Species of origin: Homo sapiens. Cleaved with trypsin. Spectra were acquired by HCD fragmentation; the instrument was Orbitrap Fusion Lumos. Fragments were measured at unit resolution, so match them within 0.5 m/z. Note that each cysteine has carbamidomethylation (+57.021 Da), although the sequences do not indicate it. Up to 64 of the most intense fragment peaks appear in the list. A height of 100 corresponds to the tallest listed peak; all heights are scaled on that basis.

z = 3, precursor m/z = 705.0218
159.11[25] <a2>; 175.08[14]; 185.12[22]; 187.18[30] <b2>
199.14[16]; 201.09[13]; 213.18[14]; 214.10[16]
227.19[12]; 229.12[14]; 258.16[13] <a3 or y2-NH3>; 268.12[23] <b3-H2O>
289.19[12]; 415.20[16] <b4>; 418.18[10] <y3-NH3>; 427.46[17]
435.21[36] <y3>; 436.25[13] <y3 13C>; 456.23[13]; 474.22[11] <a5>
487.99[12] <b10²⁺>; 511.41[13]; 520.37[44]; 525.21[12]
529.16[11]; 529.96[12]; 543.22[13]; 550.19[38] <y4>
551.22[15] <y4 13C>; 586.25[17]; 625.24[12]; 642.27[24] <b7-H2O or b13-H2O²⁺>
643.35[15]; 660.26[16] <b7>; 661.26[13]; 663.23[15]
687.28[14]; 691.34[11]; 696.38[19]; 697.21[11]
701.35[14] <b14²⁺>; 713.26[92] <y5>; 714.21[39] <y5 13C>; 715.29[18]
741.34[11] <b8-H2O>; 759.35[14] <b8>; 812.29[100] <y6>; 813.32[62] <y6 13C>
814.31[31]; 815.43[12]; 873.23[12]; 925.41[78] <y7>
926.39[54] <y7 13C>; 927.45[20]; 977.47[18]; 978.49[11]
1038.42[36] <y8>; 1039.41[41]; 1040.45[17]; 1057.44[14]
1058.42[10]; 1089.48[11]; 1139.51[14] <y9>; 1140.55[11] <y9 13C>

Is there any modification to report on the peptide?
Negative.

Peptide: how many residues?
It contains 19 residues.

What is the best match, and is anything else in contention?
VSVESSAVNTTLIVYDCQK
Reliability: near certain

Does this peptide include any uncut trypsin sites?
There are none.

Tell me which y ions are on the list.
y3, y4, y5, y6, y7, y8 and y9.

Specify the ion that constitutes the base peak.
The peak at m/z 812.29 belongs to y6, i.e. the last 6 residues (VYDCQK), charge 1+.

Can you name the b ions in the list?
b2, b4, b7, b8, b10 and b14.